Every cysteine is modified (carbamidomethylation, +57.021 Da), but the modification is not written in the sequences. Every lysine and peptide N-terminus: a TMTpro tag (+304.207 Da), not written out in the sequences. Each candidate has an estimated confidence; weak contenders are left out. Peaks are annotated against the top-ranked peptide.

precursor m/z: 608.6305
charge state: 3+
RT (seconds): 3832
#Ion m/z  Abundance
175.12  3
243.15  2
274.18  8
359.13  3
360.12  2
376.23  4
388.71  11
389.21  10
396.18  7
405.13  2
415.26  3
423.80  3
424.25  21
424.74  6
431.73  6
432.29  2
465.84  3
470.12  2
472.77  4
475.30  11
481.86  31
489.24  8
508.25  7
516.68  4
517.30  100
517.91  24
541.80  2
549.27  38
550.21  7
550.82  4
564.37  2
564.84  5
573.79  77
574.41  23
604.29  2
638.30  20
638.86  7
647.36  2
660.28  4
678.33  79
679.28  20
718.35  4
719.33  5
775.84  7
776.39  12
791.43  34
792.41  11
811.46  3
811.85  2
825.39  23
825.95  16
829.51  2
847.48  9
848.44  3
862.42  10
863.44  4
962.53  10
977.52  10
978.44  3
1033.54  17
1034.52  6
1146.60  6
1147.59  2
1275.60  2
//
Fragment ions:
175.12,y1
274.18,y2
389.21,y3
549.27,y4
678.33,y5
791.43,y6
396.18,y6++
862.42,y7
431.73,y7++
977.52,y8
489.24,y8++
376.23,b1
475.30,b2
604.29,b3
719.33,b4
776.39,b5
388.71,b5++
847.48,b6
424.25,b6++
962.53,b7
481.86,b7++
1033.54,b8
517.30,b8++
1146.60,b9
573.79,b9++
1275.60,b10
638.30,b10++
718.35,b11++
775.84,b12++
825.39,b13++
660.28,y5-H2O
472.77,b7-H2O++
508.25,b8-H2O++
564.84,b9-H2O++
550.21,y4 iso1
679.28,y5 iso1
792.41,y6 iso1
848.44,b6 iso1
863.44,y7 iso1
978.44,y8 iso1
1034.52,b8 iso1
1147.59,b9 iso1
Best hit: AVEDGADALECDVR
Estimated confidence: high, 99%
Precursor error: +0.3 ppm
Protein's organism: Streptomyces formicae

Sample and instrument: Origin (species): Streptomyces formicae. Experimental condition: material: whole-cell biomass; medium: SFM agar; time: 5 days growth. Digestion: trypsin. Precursors were fragmented using CID; instrument: Orbitrap Eclipse. Low-resolution MS/MS; allow 0.5 m/z on fragment masses.